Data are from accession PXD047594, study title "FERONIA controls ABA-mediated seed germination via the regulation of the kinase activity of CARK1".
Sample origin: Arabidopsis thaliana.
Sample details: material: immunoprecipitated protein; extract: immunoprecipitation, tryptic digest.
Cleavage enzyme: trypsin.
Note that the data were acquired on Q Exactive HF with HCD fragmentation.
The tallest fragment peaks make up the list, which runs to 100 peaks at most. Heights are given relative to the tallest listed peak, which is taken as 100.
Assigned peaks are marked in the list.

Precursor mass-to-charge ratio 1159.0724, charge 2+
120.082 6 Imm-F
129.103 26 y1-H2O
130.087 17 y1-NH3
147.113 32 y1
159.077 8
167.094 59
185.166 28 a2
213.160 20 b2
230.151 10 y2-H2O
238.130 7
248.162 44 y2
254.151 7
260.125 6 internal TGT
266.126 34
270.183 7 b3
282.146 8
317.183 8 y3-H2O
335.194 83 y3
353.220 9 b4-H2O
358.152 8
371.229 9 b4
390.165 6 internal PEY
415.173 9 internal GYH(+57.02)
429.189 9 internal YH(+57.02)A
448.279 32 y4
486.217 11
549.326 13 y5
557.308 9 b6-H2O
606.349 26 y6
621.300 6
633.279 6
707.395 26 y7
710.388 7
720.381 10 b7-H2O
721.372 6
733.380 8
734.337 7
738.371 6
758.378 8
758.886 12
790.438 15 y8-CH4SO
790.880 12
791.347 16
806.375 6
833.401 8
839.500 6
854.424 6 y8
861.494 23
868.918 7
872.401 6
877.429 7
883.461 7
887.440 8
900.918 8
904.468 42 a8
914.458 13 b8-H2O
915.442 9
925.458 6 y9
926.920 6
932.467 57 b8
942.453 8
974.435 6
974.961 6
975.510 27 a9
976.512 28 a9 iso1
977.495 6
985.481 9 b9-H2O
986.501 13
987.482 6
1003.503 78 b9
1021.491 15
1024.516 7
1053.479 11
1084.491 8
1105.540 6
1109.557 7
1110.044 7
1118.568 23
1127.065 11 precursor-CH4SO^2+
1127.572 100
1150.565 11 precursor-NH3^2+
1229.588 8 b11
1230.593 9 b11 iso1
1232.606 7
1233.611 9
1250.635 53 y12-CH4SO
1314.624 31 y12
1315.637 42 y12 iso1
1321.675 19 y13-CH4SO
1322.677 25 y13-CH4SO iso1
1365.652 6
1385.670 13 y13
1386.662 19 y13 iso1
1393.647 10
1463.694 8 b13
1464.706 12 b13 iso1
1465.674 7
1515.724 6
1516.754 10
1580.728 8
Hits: {"VLGTFGYH(+57.02)APEYAM(+15.99)TGTLSTK": "uncertain"}